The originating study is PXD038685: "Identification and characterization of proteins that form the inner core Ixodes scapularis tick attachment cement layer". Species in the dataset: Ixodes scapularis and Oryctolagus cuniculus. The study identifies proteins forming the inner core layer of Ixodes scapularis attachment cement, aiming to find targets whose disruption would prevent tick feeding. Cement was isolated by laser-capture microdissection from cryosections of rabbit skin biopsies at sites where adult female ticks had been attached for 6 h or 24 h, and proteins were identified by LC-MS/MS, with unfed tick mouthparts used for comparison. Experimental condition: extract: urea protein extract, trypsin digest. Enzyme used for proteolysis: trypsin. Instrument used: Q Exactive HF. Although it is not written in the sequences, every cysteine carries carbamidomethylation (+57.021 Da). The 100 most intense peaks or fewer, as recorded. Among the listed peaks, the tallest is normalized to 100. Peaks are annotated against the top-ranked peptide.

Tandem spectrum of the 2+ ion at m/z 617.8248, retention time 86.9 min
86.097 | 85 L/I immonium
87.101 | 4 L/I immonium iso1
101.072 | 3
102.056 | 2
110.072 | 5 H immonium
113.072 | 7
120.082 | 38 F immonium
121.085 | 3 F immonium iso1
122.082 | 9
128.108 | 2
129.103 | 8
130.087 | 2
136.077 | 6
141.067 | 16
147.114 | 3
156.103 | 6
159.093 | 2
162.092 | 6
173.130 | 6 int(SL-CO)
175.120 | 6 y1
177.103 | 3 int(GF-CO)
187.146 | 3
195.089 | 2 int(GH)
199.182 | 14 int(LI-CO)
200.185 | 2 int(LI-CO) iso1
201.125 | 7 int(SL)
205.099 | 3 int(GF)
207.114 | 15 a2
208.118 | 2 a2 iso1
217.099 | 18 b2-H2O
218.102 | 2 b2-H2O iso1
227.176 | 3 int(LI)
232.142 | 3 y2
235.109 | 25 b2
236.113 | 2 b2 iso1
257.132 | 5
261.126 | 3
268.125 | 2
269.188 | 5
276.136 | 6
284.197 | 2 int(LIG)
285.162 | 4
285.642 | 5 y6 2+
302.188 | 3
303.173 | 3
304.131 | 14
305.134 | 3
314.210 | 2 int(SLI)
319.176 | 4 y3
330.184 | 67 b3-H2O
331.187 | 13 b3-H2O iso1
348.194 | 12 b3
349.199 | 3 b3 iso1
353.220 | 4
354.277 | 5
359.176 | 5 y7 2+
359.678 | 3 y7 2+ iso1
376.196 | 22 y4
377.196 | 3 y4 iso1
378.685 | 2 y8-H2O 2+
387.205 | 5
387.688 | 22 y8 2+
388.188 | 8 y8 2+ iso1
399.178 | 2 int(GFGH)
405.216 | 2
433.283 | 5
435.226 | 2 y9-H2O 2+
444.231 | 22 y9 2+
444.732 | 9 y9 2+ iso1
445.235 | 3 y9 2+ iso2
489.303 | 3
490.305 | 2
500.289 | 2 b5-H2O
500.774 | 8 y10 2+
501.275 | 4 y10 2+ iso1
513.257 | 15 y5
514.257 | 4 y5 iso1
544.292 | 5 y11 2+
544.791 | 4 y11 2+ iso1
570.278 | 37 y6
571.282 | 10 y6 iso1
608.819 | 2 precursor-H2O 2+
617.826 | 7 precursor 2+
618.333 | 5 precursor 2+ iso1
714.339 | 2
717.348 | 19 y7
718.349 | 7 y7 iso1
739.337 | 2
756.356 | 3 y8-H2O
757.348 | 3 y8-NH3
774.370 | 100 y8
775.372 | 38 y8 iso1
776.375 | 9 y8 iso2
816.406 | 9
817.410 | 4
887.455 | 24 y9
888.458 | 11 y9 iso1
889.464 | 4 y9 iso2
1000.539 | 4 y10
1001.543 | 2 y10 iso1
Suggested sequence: FSLIGFGHGSGR [confident]
Cleavages seen: 11 of 11
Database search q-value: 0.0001
Residues the ladder does not order: none